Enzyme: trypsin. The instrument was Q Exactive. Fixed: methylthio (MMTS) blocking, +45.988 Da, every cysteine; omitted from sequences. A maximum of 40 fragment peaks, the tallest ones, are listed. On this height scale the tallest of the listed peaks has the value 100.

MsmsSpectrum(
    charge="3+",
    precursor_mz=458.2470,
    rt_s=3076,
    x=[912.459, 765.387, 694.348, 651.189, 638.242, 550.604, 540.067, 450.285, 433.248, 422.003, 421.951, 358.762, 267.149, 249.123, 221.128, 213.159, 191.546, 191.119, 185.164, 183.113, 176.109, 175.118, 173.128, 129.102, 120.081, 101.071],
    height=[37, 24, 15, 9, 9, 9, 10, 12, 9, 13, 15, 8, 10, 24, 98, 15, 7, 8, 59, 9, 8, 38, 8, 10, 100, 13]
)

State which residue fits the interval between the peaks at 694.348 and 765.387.
For a gap of 71.039, the match is alanine (A), with residue mass 71.037.

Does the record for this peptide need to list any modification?
No, none.

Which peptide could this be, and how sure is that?
LVTFFADEFKR, 99%

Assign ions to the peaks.
m/z 175.118: y1
m/z 450.285: y3
m/z 694.348: y5
m/z 765.387: y6
m/z 912.459: y7
m/z 213.159: b2
m/z 433.248: y3-NH3
m/z 185.164: a2
m/z 221.128: internal TF-CO
m/z 249.123: internal TF
m/z 120.081: imm. F

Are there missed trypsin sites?
The missed-cleavage count is 1, with no cut after K10.

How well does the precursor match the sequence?
The calculated value is m/z 458.2468, and the resulting error is +0.4 ppm.

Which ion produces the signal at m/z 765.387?
It is y6 at m/z 765.387: the last 6 residues (ADEFKR), charge 1+.